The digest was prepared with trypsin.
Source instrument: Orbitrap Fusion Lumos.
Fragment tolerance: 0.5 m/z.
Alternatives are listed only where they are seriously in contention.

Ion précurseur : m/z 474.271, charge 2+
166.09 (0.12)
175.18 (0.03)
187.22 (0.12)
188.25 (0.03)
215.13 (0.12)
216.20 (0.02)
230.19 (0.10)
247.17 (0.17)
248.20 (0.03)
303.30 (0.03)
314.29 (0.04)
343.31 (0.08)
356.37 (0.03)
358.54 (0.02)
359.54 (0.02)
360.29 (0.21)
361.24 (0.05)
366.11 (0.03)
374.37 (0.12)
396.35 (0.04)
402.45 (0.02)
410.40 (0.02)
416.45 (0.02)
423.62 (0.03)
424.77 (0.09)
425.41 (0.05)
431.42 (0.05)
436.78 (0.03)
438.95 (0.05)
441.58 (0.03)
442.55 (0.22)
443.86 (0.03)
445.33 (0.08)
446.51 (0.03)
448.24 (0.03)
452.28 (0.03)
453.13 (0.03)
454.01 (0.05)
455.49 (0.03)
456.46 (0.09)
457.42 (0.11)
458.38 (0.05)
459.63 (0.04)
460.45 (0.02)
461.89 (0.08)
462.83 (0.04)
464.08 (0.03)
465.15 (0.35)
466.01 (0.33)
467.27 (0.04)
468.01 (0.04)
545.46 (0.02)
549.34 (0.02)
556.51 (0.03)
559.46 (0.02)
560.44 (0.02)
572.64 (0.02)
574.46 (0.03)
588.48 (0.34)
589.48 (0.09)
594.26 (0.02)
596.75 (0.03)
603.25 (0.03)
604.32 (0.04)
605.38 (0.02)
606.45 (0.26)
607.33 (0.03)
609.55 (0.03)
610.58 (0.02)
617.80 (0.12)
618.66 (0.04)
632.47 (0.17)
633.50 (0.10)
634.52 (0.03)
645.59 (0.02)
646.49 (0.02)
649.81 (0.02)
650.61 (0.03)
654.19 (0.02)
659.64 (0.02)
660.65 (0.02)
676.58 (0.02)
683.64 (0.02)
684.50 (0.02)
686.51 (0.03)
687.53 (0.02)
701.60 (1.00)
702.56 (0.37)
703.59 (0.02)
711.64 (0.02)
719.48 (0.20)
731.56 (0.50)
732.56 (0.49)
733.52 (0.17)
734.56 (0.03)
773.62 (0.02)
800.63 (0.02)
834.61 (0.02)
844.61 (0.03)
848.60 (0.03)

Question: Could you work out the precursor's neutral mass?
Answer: The neutral mass is 946.527 Da, from (m/z − 1.00728) × 2.

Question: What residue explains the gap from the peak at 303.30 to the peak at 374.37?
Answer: The distance between the peaks is 71.07, which fits the residue mass of alanine (A), 71.04.

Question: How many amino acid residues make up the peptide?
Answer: 8 residues.

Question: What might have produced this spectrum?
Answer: VM[+15.9949]LLTAQR
Estimated confidence: very strong, 98%

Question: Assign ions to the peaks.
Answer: y(1) at 175.18, b(2) at 247.17, y(2) at 303.30, b(3) at 360.29, b(3) isotope at 361.24, y(3) at 374.37, y(7)++ at 424.77, y(4)-H2O at 457.42, p-H2O++ at 465.15, b(5)-H2O at 556.51, b(5) at 574.46, y(5) at 588.48, y(5) isotope at 589.48, y(6) at 701.60, y(6) isotope at 702.56, b(7) at 773.62, y(7) at 848.60

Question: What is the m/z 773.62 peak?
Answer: m/z 773.62 is due to b(7), that is, the first 7 residues (VMLLTAQ), charge 1+.

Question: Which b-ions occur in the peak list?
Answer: b2, b3, b5 and b7.